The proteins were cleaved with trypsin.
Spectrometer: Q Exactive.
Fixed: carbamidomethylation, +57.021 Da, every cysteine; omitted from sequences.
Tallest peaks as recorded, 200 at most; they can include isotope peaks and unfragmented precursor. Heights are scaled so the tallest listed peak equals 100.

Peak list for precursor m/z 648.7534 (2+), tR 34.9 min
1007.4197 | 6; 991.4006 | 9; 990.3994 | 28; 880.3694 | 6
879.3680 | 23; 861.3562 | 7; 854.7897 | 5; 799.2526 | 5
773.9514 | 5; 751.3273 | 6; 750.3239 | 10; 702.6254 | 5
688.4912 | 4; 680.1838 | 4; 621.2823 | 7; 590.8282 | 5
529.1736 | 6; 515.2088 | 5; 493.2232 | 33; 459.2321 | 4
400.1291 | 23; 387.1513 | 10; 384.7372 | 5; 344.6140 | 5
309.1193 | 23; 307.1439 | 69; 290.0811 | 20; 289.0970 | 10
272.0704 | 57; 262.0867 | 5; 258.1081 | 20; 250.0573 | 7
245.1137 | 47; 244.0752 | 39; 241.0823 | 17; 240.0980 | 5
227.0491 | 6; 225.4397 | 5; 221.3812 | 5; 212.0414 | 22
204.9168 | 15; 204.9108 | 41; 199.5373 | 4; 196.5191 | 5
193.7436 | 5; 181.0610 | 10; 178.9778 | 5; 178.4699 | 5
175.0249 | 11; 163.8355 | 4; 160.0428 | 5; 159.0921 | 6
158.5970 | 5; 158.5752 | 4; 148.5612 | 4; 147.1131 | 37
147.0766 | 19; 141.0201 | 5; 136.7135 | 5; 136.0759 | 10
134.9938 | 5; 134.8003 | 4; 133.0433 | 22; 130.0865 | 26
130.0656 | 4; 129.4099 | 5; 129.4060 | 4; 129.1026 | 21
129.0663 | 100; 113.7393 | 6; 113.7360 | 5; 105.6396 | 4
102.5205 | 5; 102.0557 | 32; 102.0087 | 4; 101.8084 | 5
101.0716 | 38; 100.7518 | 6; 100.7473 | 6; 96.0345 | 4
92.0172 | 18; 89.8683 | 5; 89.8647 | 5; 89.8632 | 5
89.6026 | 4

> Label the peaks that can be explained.
y_1 at 147.1131; y_2 at 307.1439; y_3 at 493.2232; y_4 at 621.2823; y_5 at 750.3239; y_6 at 879.3680; y_7 at 1007.4197; b_2 at 290.0811; y_1-H2O at 129.1026; y_1-NH3 at 130.0865; y_6-H2O at 861.3562; y_7-NH3 at 990.3994; b_2-H2O at 272.0704; b_3-H2O at 400.1291; b_4-H2O at 529.1736; a_1 at 102.0557; a_2 at 262.0867; int QEE at 387.1513; int QEEQ at 515.2088; immonium Q at 101.0716; immonium C(cam) at 133.0433; immonium W at 159.0921; y_5 isotope at 751.3273; y_6 isotope at 880.3694; y_7-NH3 isotope at 991.4006

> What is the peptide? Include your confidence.
ECQEEQWCK (0.99)